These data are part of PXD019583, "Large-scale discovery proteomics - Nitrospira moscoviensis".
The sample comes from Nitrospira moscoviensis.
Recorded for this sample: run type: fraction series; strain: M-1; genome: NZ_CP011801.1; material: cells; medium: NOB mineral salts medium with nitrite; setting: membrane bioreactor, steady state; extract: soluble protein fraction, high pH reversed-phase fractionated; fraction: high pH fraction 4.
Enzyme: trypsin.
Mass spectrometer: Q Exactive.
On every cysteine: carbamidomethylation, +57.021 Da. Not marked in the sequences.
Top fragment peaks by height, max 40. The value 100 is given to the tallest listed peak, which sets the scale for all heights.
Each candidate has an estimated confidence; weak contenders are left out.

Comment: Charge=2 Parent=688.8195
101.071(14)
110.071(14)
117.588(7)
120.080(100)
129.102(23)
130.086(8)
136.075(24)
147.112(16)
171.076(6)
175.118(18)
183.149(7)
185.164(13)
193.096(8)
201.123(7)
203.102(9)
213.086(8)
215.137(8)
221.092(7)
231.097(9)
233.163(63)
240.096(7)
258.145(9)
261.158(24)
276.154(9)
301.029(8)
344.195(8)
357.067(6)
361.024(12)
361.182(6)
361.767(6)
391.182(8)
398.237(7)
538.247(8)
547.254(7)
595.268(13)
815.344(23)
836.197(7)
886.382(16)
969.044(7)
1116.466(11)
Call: FLTEAGYGFDEK - 0.99
Formula: C64H89N13O21
Mass error: -3.7 ppm
Cleavages seen: 8 of 11
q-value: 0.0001
Observed mass: 1375.624 Da
Residues whose order the peaks leave open: F1-L2, T3-E4, G6-Y7
Interpreted peaks: 120.080: imm(F) | 129.102: y1-H2O | 130.086: y1-NH3 | 136.075: imm(Y) | 147.112: y1 | 193.096: int GY-CO | 203.102: int TE-CO | 213.086: int TE-H2O | 215.137: int LT | 221.092: int GY | 231.097: int TE | 233.163: a2 | 258.145: y2-H2O | 261.158: b2 | 276.154: y2 | 344.195: b3-H2O | 391.182: y3 | 538.247: y4 | 595.268: y5 | 815.344: y7 | 886.382: y8 | 1116.466: y10